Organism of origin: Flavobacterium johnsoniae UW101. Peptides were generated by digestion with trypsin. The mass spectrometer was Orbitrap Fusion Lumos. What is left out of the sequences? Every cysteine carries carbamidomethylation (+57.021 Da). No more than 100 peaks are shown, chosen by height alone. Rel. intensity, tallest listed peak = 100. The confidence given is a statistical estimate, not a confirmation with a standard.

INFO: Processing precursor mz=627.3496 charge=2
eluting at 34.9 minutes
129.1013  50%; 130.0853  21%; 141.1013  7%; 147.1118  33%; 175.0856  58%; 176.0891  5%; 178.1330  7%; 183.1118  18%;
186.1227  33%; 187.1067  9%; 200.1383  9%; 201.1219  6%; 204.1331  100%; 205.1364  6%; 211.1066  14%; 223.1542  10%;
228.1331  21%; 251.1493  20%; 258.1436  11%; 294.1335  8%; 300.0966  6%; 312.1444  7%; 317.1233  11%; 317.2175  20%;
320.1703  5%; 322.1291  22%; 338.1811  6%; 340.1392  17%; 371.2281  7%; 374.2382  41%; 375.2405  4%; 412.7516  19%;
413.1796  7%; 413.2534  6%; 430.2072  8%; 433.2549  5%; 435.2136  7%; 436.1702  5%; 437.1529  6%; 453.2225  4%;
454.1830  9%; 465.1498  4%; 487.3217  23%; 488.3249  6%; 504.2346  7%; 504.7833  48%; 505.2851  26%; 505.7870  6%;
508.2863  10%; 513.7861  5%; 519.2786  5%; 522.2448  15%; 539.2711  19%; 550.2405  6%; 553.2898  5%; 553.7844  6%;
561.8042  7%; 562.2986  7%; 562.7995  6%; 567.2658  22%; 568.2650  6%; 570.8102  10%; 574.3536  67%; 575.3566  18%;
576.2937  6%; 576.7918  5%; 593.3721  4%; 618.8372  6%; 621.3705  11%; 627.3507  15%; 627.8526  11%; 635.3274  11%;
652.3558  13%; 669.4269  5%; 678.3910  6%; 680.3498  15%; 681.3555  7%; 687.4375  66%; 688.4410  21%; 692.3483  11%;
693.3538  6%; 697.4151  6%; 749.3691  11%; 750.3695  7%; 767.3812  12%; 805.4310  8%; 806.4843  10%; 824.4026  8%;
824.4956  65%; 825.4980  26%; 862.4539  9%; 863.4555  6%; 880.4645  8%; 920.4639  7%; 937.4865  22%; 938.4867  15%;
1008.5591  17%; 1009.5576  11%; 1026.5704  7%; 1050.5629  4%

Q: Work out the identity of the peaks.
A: 147.1118: y1; 204.1331: y2; 317.2175: y3; 374.2382: y4; 487.3217: y5; 574.3536: y6; 687.4375: y7; 824.4956: y8; 412.7516: y8^2; 1026.5704: y9; 513.7861: y9^2; 570.8102: y10^2; 228.1331: b2; 430.2072: b3; 567.2658: b4; 680.3498: b5; 767.3812: b6; 880.4645: b7; 937.4865: b8; 1050.5629: b9; 129.1013: y1-H2O; 130.0853: y1-NH3; 186.1227: y2-H2O; 187.1067: y2-NH3; 669.4269: y7-H2O; 806.4843: y8-H2O; 1008.5591: y9-H2O; 504.7833: y9-H2O^2; 561.8042: y10-H2O^2; 562.2986: y10-NH3^2; 211.1066: b2-NH3; 413.1796: b3-NH3; 550.2405: b4-NH3; 749.3691: b6-H2O; 862.4539: b7-H2O; 920.4639: b8-NH3; 200.1383: a2; 539.2711: a4; 652.3558: a5; 618.8372: parent-NH3^2; 627.3507: parent^2; 183.1118: int LS-H2O; 201.1219: int LS; 223.1542: int HL-CO; 251.1493: int HL; 258.1436: int SLG; 312.1444: int W(ox)H-CO; 317.1233: int NW(ox); 320.1703: int HLS-H2O; 338.1811: int HLS; 340.1392: int W(ox)H; 371.2281: int LSLG; 453.2225: int W(ox)HL; 454.1830: int NW(ox)H; 205.1364: y2 iso1; 375.2405: y4 iso1; 413.2534: y8^2 iso1; 488.3249: y5 iso1; 505.2851: y9-H2O^2 iso1; 505.7870: y9-H2O^2 iso2; 562.7995: y10-NH3^2 iso1; 568.2650: b4 iso1; 575.3566: y6 iso1; 627.8526: parent^2 iso1; 681.3555: b5 iso1; 688.4410: y7 iso1; 750.3695: b6-H2O iso1; 825.4980: y8 iso1; 863.4555: b7-H2O iso1; 938.4867: b8 iso1; 1009.5576: y9-H2O iso1

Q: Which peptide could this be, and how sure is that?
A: LNW(ox)HLSLGLGK
Probability: 90%

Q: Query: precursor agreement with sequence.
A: The calculated value is m/z 627.3537, and the resulting error is -6.5 ppm.

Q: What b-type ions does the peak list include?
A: b2, b3, b4, b5, b6, b7, b8 and b9.

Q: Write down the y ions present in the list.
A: y1, y2, y3, y4, y5, y6, y7, y8, y9 and y10.

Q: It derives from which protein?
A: Glycine--tRNA ligase (glyQS, A5FLU2), residues 291 to 301.